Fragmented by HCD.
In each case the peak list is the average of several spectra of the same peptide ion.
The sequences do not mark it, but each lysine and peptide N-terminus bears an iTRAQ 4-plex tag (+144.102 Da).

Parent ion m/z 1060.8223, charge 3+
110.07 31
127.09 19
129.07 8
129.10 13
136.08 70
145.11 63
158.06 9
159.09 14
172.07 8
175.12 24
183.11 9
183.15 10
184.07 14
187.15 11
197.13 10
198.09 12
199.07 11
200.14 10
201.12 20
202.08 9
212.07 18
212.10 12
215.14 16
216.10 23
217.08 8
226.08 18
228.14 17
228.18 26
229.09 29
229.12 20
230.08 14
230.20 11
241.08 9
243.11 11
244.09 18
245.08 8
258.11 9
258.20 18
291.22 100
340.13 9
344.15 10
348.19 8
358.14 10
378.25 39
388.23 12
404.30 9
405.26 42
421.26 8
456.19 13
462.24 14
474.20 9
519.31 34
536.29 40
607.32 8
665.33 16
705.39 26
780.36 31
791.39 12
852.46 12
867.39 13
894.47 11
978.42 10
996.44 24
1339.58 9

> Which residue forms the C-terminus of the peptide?
Lysine, written K.

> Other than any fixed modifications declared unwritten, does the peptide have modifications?
No, there is none to report.

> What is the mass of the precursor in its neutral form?
Neutral mass: 3179.445 Da; formula: (m/z − 1.00728) × 3.

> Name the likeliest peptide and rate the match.
  IYDEDSEIDDIQNNELDYFWNNK (very strong)

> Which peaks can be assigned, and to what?
| m/z | ion |
|---|---|
| 136.08 | Imm-Y |
| 145.11 | cleaved tag |
| 159.09 | Imm-W |
| 199.07 | int. SE-H2O |
| 201.12 | int. ID-CO |
| 216.10 | int. NE-CO |
| 217.08 | int. SE |
| 226.08 | int. NE-H2O |
| 229.09 | int. NN |
| 229.12 | int. ID |
| 230.20 | a_1 |
| 243.11 | int. QN |
| 244.09 | int. NE |
| 245.08 | int. DE |
| 258.20 | b_1 |
| 291.22 | y_1 |
| 340.13 | int. NNE-H2O |
| 344.15 | int. IDD |
| 358.14 | int. NNE |
| 388.23 | y_2-NH3 |
| 405.26 | y_2 |
| 421.26 | b_2 |
| 519.31 | y_3 |
| 536.29 | b_3 |
| 665.33 | b_4 |
| 705.39 | y_4 |
| 780.36 | b_5 |
| 852.46 | y_5 |
| 867.39 | b_6 |
| 978.42 | b_7-H2O |
| 996.44 | b_7 |
| 1339.58 | b_10 |

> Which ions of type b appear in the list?
b1, b2, b3, b4, b5, b6, b7 and b10.

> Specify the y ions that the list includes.
y1, y2, y3, y4 and y5.

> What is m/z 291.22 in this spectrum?
m/z 291.22 = y_1; the last residue (K), charge 1+.